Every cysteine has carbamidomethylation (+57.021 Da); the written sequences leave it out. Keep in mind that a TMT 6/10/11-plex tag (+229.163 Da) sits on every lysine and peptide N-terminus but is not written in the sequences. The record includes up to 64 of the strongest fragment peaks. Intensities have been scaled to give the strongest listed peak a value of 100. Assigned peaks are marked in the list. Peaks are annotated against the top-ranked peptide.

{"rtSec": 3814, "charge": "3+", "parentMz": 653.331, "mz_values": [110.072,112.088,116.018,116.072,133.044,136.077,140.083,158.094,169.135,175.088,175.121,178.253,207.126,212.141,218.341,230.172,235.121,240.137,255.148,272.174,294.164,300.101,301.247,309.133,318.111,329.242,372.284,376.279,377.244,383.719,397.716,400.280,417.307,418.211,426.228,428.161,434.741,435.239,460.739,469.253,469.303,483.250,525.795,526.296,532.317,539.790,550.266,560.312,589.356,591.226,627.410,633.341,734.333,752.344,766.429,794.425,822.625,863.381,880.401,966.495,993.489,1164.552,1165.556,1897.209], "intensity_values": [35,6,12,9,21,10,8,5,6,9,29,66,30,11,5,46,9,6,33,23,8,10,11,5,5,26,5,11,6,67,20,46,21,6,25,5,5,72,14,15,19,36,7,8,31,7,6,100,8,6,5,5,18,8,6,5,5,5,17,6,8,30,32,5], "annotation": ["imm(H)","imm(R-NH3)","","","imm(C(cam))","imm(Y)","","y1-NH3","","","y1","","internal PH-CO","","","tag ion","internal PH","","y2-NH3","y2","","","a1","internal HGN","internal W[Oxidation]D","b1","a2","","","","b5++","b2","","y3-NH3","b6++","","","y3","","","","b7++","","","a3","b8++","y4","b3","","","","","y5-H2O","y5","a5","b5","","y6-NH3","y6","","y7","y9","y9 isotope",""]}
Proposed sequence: VACPHGNIQW[Oxidation]DYPR (confidence 90%)
PTMs: oxidation on W10
Elemental formula: C84[13C]4H129N24[15N]O24S
Monoisotopic mass: 1956.9468 Da
Cleavages seen: 12 of 13
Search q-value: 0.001
From protein: Ferredoxin-like protein (Dhaf_2773, B8FX78)
Position in protein: 69-82
Taxon: Desulfitobacterium hafniense
Precursor neutral mass: 1956.971 Da
Order not shown by the fragments: P4-H5

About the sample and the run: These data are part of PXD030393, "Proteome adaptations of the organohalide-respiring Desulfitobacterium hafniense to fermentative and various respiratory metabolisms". Material from Desulfitobacterium hafniense DCB-2 was analysed. The digest was prepared with trypsin. Instrument: Orbitrap Fusion Lumos (fragmentation by HCD).